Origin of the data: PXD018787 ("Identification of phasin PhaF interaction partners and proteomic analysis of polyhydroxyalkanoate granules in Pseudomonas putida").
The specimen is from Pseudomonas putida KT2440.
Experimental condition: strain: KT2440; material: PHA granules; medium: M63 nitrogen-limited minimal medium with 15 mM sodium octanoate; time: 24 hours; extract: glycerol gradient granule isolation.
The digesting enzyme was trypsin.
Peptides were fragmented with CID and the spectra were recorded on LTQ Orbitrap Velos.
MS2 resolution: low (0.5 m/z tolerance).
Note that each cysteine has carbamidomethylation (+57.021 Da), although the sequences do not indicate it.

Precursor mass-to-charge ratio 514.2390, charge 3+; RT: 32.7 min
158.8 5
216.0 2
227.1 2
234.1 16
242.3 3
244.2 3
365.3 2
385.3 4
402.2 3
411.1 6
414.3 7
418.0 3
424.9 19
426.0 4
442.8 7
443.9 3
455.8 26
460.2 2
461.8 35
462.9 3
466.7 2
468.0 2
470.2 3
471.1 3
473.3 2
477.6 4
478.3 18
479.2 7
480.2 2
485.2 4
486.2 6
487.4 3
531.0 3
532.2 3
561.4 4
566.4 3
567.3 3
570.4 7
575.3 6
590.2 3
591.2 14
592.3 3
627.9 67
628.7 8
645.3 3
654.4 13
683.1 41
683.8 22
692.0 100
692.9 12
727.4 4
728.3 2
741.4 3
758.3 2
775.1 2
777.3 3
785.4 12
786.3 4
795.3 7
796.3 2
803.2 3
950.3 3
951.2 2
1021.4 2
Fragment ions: 234.1 y2, 455.8 y12-H2O³⁺ or y12-NH3³⁺, 460.2 y4-H2O, 461.8 y12³⁺, 478.3 y4, 479.2 y4 13C, 570.4 y10²⁺, 591.2 y5, 592.3 y5 13C, 627.9 y11²⁺, 654.4 b12²⁺, 692.0 y12²⁺, 727.4 y13²⁺, 777.3 y7-H2O, 795.3 y7, 796.3 y7 13C, 803.2 b8, 950.3 b9
Peptide matches:
- SAQDESKGFIEDSK (99%)
Chemical formula: C64H101N17O27 | Monoisotopic mass: 1539.7053 Da | Mass error: -6.6 ppm | Explained intensity: 57% | From protein: Basic-amino-acid specific porin OprD (oprD, Q88NK1) | Organism: Pseudomonas putida | Termini: one end was not made by the enzyme